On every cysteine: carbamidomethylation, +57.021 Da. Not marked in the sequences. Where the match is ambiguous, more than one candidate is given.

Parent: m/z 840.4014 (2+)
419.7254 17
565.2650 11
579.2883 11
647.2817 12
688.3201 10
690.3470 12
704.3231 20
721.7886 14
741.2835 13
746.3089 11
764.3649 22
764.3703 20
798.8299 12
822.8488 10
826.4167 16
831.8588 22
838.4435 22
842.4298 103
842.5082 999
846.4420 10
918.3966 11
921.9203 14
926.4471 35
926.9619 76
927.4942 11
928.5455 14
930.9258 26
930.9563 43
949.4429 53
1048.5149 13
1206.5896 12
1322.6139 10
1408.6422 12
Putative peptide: TVASN(+0.98)GTVANGGDNVFR
Estimated confidence: 85%
Formula: C69H110N22O27
Error: -1.7 ppm
Matched intensity: 7%
Bonds covered: 5 of 16
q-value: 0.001
Observed mass: 1678.788 Da
Annotated peaks: y7 at 764.3703, y9 at 949.4429, y10 at 1048.5149, y12 at 1206.5896, y14 at 1408.6422

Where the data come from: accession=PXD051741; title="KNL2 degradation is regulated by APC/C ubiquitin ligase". The sample originates from Arabidopsis thaliana. Sample conditions: extract: IgG bead affinity purification, in-gel tryptic digest. Peptides were produced with trypsin as the protease. The peptides were measured on maXis.